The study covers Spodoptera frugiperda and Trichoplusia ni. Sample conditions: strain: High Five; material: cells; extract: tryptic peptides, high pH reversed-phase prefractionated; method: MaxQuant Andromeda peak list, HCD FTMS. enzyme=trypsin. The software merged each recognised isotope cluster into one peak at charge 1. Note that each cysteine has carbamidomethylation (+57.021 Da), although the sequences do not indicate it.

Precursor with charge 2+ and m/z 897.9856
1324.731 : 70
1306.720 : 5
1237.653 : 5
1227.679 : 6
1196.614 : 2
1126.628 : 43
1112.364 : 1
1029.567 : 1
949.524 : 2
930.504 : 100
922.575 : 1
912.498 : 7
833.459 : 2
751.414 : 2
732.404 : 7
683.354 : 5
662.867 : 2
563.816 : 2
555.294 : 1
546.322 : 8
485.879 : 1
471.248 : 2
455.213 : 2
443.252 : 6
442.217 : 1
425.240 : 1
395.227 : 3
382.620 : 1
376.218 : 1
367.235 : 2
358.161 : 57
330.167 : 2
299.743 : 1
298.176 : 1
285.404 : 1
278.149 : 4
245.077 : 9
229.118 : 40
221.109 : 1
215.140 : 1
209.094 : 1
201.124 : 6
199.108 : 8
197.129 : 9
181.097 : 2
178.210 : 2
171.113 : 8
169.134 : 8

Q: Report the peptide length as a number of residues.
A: 16 amino acid residues.

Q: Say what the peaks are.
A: {"y3": 376.22, "y5": 546.32, "y6": 732.40, "y7": 833.46, "y8": 930.50, "y9": 1029.57, "y10": 1126.63, "y10²⁺": 563.82, "y11": 1227.68, "y12": 1324.73, "y12²⁺": 662.87, "b2": 229.12, "b3": 358.16, "b4": 471.25, "y8-H2O": 912.50, "y12-H2O": 1306.72, "a2": 201.12, "a3": 330.17, "a4": 443.25, "PV-CO internal": 169.13, "GL internal": 171.11, "PT-H2O internal": 181.10, "PV internal": 197.13, "PT internal": 199.11, "DE internal": 245.08, "TPV internal": 298.18, "PTPV internal": 395.23, "DEIP internal": 455.21, "PTWGL internal": 555.29, "PTWGLQ internal": 683.35}

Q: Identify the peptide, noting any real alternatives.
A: LDEIPTPVPTWGLQTK (confidence 99%)

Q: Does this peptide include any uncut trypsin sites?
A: No.

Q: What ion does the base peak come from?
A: The peak at m/z 930.504 belongs to y8, i.e. the last 8 residues (PTWGLQTK), charge 1+.